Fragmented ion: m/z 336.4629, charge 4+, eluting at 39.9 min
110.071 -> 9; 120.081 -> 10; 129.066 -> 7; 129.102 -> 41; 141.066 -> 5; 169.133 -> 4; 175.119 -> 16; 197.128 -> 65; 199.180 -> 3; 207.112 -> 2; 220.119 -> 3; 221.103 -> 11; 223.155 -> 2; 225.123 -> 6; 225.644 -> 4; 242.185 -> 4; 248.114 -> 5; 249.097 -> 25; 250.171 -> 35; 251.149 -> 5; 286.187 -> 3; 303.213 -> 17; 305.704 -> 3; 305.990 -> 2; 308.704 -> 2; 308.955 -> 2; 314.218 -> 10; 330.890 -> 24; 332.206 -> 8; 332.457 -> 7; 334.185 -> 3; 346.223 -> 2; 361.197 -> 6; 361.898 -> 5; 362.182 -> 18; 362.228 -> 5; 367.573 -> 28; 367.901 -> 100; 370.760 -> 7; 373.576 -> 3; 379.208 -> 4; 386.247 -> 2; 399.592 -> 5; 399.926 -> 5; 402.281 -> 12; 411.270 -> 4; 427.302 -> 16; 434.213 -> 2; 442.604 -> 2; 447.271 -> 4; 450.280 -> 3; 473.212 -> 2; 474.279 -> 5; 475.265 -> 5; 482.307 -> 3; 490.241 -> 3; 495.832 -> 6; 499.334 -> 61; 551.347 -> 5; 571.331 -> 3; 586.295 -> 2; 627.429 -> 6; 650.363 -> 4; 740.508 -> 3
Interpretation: (pyro)-QLQHLLKPVKR - confident, 99%
Modified residues: cyclisation to pyroglutamate on the N-terminus; Precursor mass error: -1.5 ppm; Cleavages seen: 10 of 10; Source protein: Inositol 1,4,5-trisphosphate-gated calcium channel ITPR3 (ITPR3, Q14573); Location: 2066-2076; Organism: Homo sapiens
Fragment matches: a2 at 197.128, y4 at 499.334, y4 2+ at 250.171, y8 3+ at 330.890, y2 at 303.213, y7 2+ at 427.302, y1 at 175.119, y3 at 402.281, y5 2+ at 314.218, imm H at 110.071, precursor-NH3 4+ at 332.206, y6 2+ at 370.760, precursor-NH3 4+ 13C at 332.457, b2 at 225.123, y5 at 627.429, y8 2+ at 495.832, y9-NH3 2+ at 551.347, int. HL at 251.149, y10 3+ at 411.270, int. LK at 242.185, int. LQH at 379.208, y9 3+ at 373.576, y5-NH3 2+ at 305.704, y4-NH3 at 482.307, y6 at 740.508, y2-NH3 at 286.187, b4 at 490.241, y10 4+ 13C at 308.955, b4-NH3 at 473.212, y10 4+ at 308.704, b5-NH3 at 586.295, b2-H2O at 207.112, int. HL-CO at 223.155

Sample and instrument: Sample from Homo sapiens. Enzymatic digestion was performed using trypsin. The spectra were recorded with HCD fragmentation.